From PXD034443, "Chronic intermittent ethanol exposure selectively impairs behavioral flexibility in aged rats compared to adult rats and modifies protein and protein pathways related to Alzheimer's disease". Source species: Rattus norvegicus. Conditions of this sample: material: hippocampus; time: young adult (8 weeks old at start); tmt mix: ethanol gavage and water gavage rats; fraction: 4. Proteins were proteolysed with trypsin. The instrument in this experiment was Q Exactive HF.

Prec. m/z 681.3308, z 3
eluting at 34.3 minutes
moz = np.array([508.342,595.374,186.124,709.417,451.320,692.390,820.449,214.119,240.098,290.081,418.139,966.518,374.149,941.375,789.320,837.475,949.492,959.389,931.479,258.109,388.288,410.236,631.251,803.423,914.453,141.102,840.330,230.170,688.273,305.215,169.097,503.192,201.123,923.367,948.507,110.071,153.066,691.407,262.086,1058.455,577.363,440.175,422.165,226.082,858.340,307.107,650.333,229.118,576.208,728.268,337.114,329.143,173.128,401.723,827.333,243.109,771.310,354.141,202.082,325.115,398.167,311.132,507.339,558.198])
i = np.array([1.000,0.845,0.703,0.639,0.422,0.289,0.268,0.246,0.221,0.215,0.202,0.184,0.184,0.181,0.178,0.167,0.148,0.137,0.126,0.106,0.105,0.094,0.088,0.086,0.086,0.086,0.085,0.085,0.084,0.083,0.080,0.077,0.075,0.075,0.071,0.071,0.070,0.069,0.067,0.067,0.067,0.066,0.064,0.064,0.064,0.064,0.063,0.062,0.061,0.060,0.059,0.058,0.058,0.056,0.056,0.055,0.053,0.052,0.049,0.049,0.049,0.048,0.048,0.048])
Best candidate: NVC(+57.02)EQGTSTVEQNSGK(+304.21) [99%]
Modified residues: carbamidomethylation on C3 and a TMTpro tag on K16
Calculated monoisotopic mass: 2040.9707 Da
Error: -0.1 ppm
Share of listed intensity explained: 78%
Bond coverage: 12 of 15
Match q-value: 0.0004
Residues the ladder does not order: N1-V2, S8-V10
Explained peaks:
mz,ion
173.128,internal TV-CO
186.124,a2
201.123,internal TV
202.082,internal NS
214.119,b2
229.118,internal VE
240.098,internal EQ-H2O
243.109,internal QN
258.109,internal EQ
262.086,internal C(+57.02)E-CO
290.081,internal C(+57.02)E
305.215,whole tag
374.149,b3
410.236,y5-H2O(2+)
418.139,internal C(+57.02)EQ
451.320,y1
503.192,b4
508.342,y2
577.363,y3-H2O
595.374,y3
631.251,b5
688.273,b6
691.407,y4-H2O
692.390,y4-NH3
709.417,y4
771.310,b7-H2O
789.320,b7
820.449,y5-NH3
837.475,y5
858.340,b8-H2O
948.507,y6-H2O
949.492,y6-NH3
959.389,b9-H2O
966.518,y6
1058.455,b10-H2O